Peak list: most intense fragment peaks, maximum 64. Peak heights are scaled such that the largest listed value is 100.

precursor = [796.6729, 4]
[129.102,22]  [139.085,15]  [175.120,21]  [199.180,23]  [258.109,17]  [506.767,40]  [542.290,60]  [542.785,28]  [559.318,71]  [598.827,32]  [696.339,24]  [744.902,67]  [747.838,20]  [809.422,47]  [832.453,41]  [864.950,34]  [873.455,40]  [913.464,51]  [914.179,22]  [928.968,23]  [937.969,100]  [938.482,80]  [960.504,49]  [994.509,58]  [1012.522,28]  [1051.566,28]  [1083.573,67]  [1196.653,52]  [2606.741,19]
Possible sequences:
  ILEKANEDVALIEQETAEKVQSSVAAIER - 0.90
Modifications: none
Chemical formula: C136H231N37O50
Calculated monoisotopic mass: 3182.6671 Da
Matched intensity: 78%
Cleavages seen: 12 of 28
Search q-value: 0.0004
Protein match: V-type ATP synthase subunit E (CPZ25_003365, A0A4P9C4W3)
Protein positions: 10-38
Neutral mass: 3182.662 Da
Marked peaks:
175.120  y(1)
199.180  a(2)
258.109  int. EQ
506.767  b(9)^2+
542.290  b(10)^2+
559.318  y(5)
598.827  b(11)^2+
744.902  y(14)^2+
809.422  y(15)^2+
832.453  y(8)
864.950  y(16)-NH3^2+
873.455  y(16)^2+
913.464  b(8)
928.968  y(17)-H2O^2+
937.969  y(17)^2+
960.504  y(9)
994.509  y(18)^2+
1012.522  b(9)
1083.573  b(10)
1196.653  b(11)

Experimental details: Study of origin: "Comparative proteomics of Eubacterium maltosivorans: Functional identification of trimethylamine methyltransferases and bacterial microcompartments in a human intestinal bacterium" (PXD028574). Material from Eubacterium maltosivorans was analysed. Conditions of this sample: material: cells; medium: basal medium with 2.5 g/L peptone and 2.5 g/L yeast extract; treatment: betaine; dose: 20 mM; time: late exponential phase. Digestion: trypsin. Data were collected with HCD fragmentation on Orbitrap Exploris 480.